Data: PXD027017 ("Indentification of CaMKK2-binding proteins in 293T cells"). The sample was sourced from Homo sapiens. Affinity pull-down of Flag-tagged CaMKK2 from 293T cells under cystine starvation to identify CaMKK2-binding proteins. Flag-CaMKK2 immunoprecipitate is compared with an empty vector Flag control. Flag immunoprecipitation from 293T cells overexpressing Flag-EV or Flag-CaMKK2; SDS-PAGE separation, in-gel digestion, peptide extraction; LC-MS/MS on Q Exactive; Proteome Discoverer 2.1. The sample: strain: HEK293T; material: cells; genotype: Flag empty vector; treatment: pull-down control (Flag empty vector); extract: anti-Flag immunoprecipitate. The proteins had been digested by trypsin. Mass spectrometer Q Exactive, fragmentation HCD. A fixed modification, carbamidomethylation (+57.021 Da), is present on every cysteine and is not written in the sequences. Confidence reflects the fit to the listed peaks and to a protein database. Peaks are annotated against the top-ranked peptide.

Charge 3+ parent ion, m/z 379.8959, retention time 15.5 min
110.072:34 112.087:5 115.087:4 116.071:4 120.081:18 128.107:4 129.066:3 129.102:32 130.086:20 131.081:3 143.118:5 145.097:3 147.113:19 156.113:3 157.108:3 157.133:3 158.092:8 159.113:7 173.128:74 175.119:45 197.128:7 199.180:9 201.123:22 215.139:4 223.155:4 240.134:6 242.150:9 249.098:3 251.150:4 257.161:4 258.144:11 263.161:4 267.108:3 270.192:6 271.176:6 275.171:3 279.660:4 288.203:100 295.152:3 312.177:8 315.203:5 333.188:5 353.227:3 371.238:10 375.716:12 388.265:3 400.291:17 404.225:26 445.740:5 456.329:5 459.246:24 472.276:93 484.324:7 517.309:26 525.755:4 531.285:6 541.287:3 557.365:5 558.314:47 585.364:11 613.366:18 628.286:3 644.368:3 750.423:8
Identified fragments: 110.072 immonium H, 112.087 immonium R-NH3, 129.102 y1-H2O, 130.086 y1-NH3, 147.113 y1, 257.161 y2-H2O, 258.144 y2-NH3, 263.161 y4(2+), 270.192 b2, 275.171 y2, 353.227 b3-H2O, 371.238 b3, 375.716 b6(2+), 456.329 a4, 484.324 b4, 613.366 b5, 750.423 b6
Putative peptide: RLTLEHIQK [firm, 99%]
Mods: none
Calculated mass: 1136.6666 Da
Bond coverage: 7 of 8
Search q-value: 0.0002
Protein: Serine/threonine-protein kinase BRSK2 (BRSK2, Q8IWQ3)
Taxon: Homo sapiens
Stretches of unproven order: R1-L2